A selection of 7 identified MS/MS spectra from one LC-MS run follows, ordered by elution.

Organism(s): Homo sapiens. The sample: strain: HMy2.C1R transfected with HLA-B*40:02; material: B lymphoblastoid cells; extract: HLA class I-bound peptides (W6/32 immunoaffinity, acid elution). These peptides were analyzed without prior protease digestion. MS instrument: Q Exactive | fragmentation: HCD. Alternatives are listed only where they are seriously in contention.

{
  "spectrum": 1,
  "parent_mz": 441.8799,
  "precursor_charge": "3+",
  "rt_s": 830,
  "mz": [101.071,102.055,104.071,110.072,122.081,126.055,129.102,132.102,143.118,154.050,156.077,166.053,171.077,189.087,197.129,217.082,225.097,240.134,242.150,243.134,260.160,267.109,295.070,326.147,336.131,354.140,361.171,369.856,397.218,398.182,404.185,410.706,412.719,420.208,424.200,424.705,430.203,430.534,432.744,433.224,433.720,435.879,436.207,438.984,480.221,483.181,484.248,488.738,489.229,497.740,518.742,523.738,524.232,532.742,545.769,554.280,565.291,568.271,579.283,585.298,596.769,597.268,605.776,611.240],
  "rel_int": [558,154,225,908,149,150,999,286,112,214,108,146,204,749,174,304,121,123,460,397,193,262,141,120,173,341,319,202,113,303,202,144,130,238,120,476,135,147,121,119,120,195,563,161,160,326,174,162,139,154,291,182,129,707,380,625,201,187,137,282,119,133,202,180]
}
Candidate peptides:
- SEHEQKTSHQL (very high)
Formula: C54H86N18O21
Interpreted peaks: y1 = 132.102, y2 = 260.160, y3 = 397.218, y4 = 484.248, y5 = 585.298, y9 2+ = 554.280, y9 3+ = 369.856, b2 = 217.082, b3 = 354.140, b4 = 483.181, b5 = 611.240, b9 2+ = 532.742, b10 2+ = 596.769, y2-H2O = 242.150, y2-NH3 = 243.134, y5-NH3 = 568.271, y7-NH3 2+ = 412.719, y9-NH3 2+ = 545.769, b3-H2O = 336.131, b9-H2O 2+ = 523.738, b9-NH3 2+ = 524.232, a2 = 189.087, a3 = 326.147, prec-H2O 3+ = 435.879, prec-NH3 3+ = 436.207, internal SH = 225.097, internal EH = 267.109, imm. Q = 101.071, imm. E = 102.055, imm. H = 110.072, b10 2+ isotope = 597.268

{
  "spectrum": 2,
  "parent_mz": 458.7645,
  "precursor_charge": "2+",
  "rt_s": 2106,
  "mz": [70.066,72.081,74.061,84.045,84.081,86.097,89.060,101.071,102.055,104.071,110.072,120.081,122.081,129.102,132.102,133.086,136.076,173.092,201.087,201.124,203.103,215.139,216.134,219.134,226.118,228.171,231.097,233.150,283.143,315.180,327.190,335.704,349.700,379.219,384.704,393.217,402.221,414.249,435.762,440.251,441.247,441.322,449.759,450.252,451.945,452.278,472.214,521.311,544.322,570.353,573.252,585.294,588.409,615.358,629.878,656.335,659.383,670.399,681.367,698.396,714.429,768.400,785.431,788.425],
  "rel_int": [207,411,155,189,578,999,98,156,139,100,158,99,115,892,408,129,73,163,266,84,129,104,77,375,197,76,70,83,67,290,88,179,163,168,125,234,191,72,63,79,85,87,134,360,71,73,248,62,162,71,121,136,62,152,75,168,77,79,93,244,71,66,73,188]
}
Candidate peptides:
- KERNGLSL (very high)
Formula: C38H69N13O13
Interpreted peaks: y1 = 132.102, y2 = 219.134, y6 = 659.383, y7 = 788.425, b3 = 414.249, b6 = 698.396, b6 2+ = 349.700, b7 = 785.431, b7 2+ = 393.217, y2-H2O = 201.124, b6-NH3 = 681.367, b7-NH3 = 768.400, b7-NH3 2+ = 384.704, a6 = 670.399, prec-H2O 2+ = 449.759, prec-NH3 2+ = 450.252, imm. E-H2O = 84.045, imm. K-NH3 = 84.081, imm. L/I = 86.097, imm. E = 102.055

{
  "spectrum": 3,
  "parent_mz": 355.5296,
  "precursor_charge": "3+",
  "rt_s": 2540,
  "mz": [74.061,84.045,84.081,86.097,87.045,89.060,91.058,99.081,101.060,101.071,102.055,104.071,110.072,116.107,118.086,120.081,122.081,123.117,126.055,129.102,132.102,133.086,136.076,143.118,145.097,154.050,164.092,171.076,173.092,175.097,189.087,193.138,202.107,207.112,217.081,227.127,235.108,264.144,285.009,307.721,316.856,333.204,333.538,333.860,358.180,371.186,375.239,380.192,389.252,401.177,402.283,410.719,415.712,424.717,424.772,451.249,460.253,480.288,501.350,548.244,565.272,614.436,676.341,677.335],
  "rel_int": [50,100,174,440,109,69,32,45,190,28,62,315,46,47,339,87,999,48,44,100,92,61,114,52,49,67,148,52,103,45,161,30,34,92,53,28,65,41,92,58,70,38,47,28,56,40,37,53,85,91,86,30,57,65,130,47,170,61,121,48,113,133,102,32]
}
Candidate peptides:
- REDFKTAVV (high)
Formula: C47H77N13O15
Interpreted peaks: y1 = 118.086, b3 = 401.177, b4 = 548.244, b5 = 676.341, b7 2+ = 424.717, b6-H2O 2+ = 380.192, b7-H2O 2+ = 415.712, imm. T = 74.061, imm. E-H2O = 84.045, imm. K-NH3 = 84.081, imm. E = 102.055, imm. F = 120.081

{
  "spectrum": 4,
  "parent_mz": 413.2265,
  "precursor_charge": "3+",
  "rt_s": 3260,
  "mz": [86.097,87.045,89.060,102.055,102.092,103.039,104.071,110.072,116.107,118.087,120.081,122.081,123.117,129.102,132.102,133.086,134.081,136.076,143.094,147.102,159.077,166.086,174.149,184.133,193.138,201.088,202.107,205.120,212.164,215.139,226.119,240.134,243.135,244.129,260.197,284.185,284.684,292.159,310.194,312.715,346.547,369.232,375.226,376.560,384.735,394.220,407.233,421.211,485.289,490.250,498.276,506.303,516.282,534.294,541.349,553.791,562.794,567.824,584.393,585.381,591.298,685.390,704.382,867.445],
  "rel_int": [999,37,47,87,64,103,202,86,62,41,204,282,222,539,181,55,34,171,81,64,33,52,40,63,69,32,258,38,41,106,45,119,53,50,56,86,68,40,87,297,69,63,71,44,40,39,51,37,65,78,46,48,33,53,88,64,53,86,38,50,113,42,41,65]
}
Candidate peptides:
- LEKYLTDDKL (very high)
Formula: C56H92N12O19
Interpreted peaks: y1 = 132.102, y2 = 260.197, y3 = 375.226, y4 = 490.250, y5 = 591.298, y6 = 704.382, y7 = 867.445, y8 2+ = 498.276, y9 2+ = 562.794, b2 = 243.135, b4 = 534.294, b9 2+ = 553.791, b4-H2O = 516.282, a2 = 215.139, internal EKY = 421.211, imm. L/I = 86.097, imm. E = 102.055, imm. Y = 136.076

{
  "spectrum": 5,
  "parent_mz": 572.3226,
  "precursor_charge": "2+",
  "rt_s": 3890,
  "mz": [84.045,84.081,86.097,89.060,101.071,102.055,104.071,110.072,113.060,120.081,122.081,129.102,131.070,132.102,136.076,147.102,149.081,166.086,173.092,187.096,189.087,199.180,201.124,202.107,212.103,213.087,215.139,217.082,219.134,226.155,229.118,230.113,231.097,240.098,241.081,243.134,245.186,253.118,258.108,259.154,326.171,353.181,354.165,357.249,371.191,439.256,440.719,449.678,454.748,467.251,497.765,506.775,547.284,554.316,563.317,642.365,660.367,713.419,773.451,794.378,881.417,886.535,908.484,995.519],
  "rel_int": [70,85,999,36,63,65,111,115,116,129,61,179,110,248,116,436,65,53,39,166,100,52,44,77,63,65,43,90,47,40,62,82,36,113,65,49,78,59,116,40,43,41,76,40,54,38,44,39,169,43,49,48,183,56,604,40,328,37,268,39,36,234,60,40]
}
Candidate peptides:
- QEIIIRDGSL (very high)
Formula: C49H86N14O17
Interpreted peaks: y1 = 132.102, y2 = 219.134, y5 = 547.284, y6 = 660.367, y7 = 773.451, y8 = 886.535, b2 = 258.108, b3 = 371.191, b9 2+ = 506.775, y2-H2O = 201.124, b2-H2O = 240.098, b2-NH3 = 241.081, b3-H2O = 353.181, b3-NH3 = 354.165, b4-NH3 = 467.251, b8-NH3 = 908.484, b8-NH3 2+ = 454.748, b9-NH3 = 995.519, b9-H2O 2+ = 497.765, a1 = 101.071, a2 = 230.113, prec-H2O 2+ = 563.317, internal EI-CO = 215.139, internal EI = 243.134, imm. E-H2O = 84.045, imm. L/I = 86.097, imm. E = 102.055

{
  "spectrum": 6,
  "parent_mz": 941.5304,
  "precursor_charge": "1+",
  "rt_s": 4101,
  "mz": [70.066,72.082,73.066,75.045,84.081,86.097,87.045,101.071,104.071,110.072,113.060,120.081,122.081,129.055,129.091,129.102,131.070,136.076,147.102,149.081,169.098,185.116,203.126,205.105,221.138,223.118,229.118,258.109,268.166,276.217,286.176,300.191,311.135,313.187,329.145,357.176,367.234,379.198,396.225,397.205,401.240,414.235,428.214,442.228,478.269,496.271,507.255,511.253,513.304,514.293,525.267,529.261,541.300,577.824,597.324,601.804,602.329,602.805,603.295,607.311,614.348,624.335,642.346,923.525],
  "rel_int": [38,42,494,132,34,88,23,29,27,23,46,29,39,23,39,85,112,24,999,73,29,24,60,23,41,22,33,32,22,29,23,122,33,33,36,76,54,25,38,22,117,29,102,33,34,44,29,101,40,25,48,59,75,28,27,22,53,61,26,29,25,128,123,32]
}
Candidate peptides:
- VEQALTPAL (high)
- GADLALTPLA (very low)
Different peptides fit this precursor.
Formula: C42H72N10O14
Interpreted peaks, taking the likeliest candidate: y3 = 300.191, y4 = 401.240, b2 = 229.118, b3 = 357.176, b4 = 428.214, b5 = 541.300, b6 = 642.346, b6-H2O = 624.335, a5 = 513.304, a6 = 614.348, prec-H2O = 923.525, internal ALT-H2O = 268.166, internal ALT = 286.176, internal EQA-H2O = 311.135, internal QAL = 313.187, internal EQA = 329.145, internal QALT = 414.235, internal EQAL = 442.228, imm. P = 70.066, imm. V = 72.082, imm. L/I = 86.097, imm. Q = 101.071

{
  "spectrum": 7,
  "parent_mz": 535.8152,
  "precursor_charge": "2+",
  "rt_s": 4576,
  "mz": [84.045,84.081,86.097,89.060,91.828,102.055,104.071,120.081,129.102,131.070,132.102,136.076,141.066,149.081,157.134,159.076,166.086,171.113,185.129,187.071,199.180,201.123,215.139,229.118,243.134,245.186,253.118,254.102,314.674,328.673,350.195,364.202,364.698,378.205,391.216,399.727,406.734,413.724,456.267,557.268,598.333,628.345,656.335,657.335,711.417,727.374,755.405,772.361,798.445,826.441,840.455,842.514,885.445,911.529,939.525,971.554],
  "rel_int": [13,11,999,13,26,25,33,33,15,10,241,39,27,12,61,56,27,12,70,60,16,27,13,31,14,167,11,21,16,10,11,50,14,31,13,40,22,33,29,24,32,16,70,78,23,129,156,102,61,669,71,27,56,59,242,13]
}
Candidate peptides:
- VEGRDVVALI (very high)
Formula: C47H83N13O15
Interpreted peaks: y1 = 132.102, y2 = 245.186, y8 = 842.514, y9 = 971.554, b2 = 229.118, b5 = 557.268, b6 = 656.335, b6 2+ = 328.673, b7 = 755.405, b7 2+ = 378.205, b8 = 826.441, b8 2+ = 413.724, b9 = 939.525, a2 = 201.123, a6 = 628.345, a8 = 798.445, a9 = 911.529, internal AL-CO = 157.134, internal EG-CO = 159.076, internal VA = 171.113, internal AL = 185.129, internal EG = 187.071, imm. E-H2O = 84.045, imm. L/I = 86.097, imm. E = 102.055